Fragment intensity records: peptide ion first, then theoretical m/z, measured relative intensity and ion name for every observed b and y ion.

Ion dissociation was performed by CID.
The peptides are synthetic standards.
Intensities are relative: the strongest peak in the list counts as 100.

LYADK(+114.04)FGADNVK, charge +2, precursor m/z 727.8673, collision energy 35
246.181	4	y2
277.155	18	b2
348.192	7	b3
360.224	17	y3
463.219	13	b4
475.251	19	y4
490.745	1	b8^2
496.762	17	y8^2
546.288	16	y5
548.259	1	b9^2
554.275	13	y9^2
589.794	100	y10^2
603.310	87	y6
605.280	3	b10^2
654.815	4	b11^2
671.325	87	y11^2
705.357	40	b5
750.378	90	y7
852.425	37	b6
909.446	8	b7
980.484	13	b8
992.516	36	y8
1095.510	13	b9
1107.543	28	y9
1178.580	43	y10
1209.553	6	b10
1308.622	15	b11

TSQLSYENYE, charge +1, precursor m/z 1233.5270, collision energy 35
430.230	1	b4
517.262	2	b5
554.209	2	y4
680.325	9	b6
717.273	8	y5
804.305	11	y6
809.368	24	b7
917.389	14	y7
923.411	20	b8
1045.447	10	y8
1086.474	100	b9
1132.479	2	y9

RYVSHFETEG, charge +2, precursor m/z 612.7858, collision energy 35
306.130	7	y3
322.169	4	b5^2
360.153	2	y6^2
395.703	11	b6^2
419.240	9	b3
435.172	2	y4
460.225	60	b7^2
506.272	7	b4
510.749	52	b8^2
534.735	3	y9^2
575.270	100	b9^2
582.241	13	y5
643.331	32	b5
719.299	5	y6
790.399	21	b6
806.332	6	y7
919.442	28	b7
1020.490	4	b8
1068.463	4	y9

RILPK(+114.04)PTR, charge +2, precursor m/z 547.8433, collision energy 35
175.119	35	y1
240.668	3	b4^2
270.192	9	b2
276.167	5	y2
308.182	2	y4^2
356.709	47	y5^2
361.737	5	b5^2
373.219	27	y3
383.277	66	b3
410.264	14	b6^2
413.251	16	y6^2
460.787	16	b7^2
469.793	11	y7^2
480.329	13	b4
615.357	18	y4
712.410	89	y5
722.467	100	b5
819.520	8	b6
825.494	64	y6
920.568	40	b7
938.578	92	y7